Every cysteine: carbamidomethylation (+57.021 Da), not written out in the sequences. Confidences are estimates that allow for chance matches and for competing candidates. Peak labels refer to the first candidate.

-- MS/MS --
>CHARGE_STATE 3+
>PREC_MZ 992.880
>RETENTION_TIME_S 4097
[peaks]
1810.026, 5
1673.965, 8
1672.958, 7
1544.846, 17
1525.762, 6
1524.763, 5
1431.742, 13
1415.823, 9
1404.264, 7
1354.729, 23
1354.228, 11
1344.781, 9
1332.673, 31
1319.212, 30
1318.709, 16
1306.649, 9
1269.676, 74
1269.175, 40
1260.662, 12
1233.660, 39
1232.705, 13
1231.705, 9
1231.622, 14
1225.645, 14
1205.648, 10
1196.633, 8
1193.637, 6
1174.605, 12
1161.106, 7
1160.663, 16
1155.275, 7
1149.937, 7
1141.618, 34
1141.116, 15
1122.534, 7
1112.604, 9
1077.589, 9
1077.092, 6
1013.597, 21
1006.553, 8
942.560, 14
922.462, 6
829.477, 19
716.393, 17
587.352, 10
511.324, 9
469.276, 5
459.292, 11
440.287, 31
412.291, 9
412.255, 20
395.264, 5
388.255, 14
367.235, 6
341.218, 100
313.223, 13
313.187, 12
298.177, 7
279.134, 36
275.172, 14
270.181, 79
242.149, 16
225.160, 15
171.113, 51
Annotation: 171.11 b2, 242.15 int AVA, 270.18 b3, 275.17 y3, 313.19 int QAL, 313.22 a4, 341.22 b4, 388.26 y4, 412.29 a5, 440.29 b5, 459.29 y5, 511.32 b6, 587.35 y6, 716.39 y7, 829.48 y8, 942.56 y9, 1013.60 y10, 1077.09 y21²⁺, 1077.59 y21²⁺+i, 1112.60 y22²⁺, 1141.12 y23²⁺, 1141.62 y23²⁺+i, 1160.66 y11, 1196.63 y24-NH3²⁺, 1231.71 y12, 1232.71 y12+i, 1233.66 y25²⁺, 1260.66 y26-NH3²⁺, 1269.18 y26²⁺, 1269.68 y26²⁺+i, 1318.71 y27²⁺, 1319.21 y27²⁺+i, 1344.78 y13, 1354.23 y28²⁺, 1354.73 y28²⁺+i, 1415.82 y14, 1672.96 y16, 1673.97 y16+i, 1810.03 y17
Putative peptide: AVVAVAGQGAAASNHKEALAFAILEQALGAK (0.99)
Explained intensity: 75%; Cleavages seen: 22 of 30; Measured neutral mass: 2975.618 Da

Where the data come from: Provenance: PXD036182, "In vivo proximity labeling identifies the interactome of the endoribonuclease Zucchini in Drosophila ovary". Sample from Drosophila melanogaster. Recorded for this sample: material: ovary; genotype: transgenic Zucchini-TurboID; treatment: bait: Zucchini-TurboID; extract: streptavidin-enriched biotinylated peptides. Protease: trypsin. The fragmentation method was HCD, and the measurements were made on Orbitrap Eclipse.